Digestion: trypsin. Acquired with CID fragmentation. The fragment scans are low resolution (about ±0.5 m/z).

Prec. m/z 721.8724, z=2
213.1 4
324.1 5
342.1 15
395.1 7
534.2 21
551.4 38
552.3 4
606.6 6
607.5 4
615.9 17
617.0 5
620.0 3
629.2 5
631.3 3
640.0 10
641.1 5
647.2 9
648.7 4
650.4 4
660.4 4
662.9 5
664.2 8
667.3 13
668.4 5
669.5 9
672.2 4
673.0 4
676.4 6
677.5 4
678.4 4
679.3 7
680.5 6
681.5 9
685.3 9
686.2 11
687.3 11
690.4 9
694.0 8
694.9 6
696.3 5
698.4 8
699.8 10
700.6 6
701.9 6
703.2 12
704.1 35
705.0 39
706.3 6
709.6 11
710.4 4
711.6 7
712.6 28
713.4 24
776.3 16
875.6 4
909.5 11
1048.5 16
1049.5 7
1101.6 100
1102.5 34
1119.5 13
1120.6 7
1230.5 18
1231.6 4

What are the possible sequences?
VLEPEVEISQDGK (confident, 99%)

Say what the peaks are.
y5+: 534.2
y6+: 647.2
y7+: 776.3
y10+: 1101.6
y10++: 551.4
y11+: 1230.5
y11++: 615.9
b2+: 213.1
b3+: 342.1
b6+: 667.3
b8+: 909.5
y6-H2O+: 629.2
prec-H2O++: 712.6
b6+ 13C: 668.4
y10+ 13C: 1102.5
y11+ 13C: 1231.6

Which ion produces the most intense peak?
m/z: 1101.6 | Ion: y10+ | Description: the last 10 residues (PEVEISQDGK), charge 1+

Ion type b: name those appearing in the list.
b2, b3, b6 and b8.